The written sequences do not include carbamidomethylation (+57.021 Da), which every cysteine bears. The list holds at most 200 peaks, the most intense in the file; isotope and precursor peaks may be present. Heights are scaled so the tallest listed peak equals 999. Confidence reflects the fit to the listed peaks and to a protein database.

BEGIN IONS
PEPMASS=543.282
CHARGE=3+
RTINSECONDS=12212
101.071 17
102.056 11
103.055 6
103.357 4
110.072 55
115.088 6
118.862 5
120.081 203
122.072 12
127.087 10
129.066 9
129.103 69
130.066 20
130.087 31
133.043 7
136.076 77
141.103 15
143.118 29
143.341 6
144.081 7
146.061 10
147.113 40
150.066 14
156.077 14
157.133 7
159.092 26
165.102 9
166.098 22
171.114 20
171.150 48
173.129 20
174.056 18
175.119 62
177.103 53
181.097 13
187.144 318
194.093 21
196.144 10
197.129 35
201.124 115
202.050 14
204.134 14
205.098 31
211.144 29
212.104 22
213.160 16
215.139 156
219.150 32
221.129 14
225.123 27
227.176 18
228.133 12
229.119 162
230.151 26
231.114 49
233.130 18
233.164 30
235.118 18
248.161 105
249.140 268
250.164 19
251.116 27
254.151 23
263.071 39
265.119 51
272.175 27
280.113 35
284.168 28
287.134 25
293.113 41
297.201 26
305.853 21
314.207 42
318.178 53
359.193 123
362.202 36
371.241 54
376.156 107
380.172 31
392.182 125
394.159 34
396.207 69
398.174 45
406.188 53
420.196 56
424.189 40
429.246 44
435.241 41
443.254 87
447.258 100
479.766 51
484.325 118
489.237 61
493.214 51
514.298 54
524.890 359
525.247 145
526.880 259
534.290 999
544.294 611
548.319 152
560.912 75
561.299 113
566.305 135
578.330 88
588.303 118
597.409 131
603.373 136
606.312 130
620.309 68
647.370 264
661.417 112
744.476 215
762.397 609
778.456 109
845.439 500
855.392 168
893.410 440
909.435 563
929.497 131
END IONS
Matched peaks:
* 147.11 = y1
* 248.16 = y2
* 447.26 = y4
* 534.29 = y5
* 647.37 = y6
* 762.40 = y7
* 909.44 = y8
* 215.14 = b2
* 314.21 = b3
* 443.25 = b4
* 606.31 = b5
* 129.10 = y1-H2O
* 130.09 = y1-NH3
* 230.15 = y2-H2O
* 359.19 = y3-NH3
* 429.25 = y4-H2O
* 845.44 = y8-CH4SO
* 197.13 = b2-H2O
* 588.30 = b5-H2O
* 187.14 = a2
* 287.13 = internal SAQ
* 376.16 = internal IM[Oxidation]D
* 392.18 = internal VEY
* 424.19 = internal YIM[Oxidation]
* 489.24 = internal IM[Oxidation]DI
* 101.07 = imm. Q
* 102.06 = imm. E
* 136.08 = imm. Y
Possible identities:
1. TLVEYIM[Oxidation]DISAQTK (99%)
Modifications: oxidation on M7; Share of listed intensity explained: 44%; Bonds covered: 11 of 13; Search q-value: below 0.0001; Order taken from the database: T1-L2, A11-Q12

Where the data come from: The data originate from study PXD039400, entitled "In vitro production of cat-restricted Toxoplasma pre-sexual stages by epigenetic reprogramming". Species in the dataset: Homo sapiens and Toxoplasma gondii RH. Experimental condition: strain: RH AP2XII-1 mAID / AP2XI-2 mAID; material: infected human foreskin fibroblast cells; genotype: AP2XII-1 and AP2XI-2 conditional double knockdown (auxin-inducible degron); treatment: indole-3-acetic acid (AP2 depletion); time: 48 h; medium: DMEM with 10% fetal bovine serum. Protease used: trypsin. These spectra were measured on Q Exactive HF.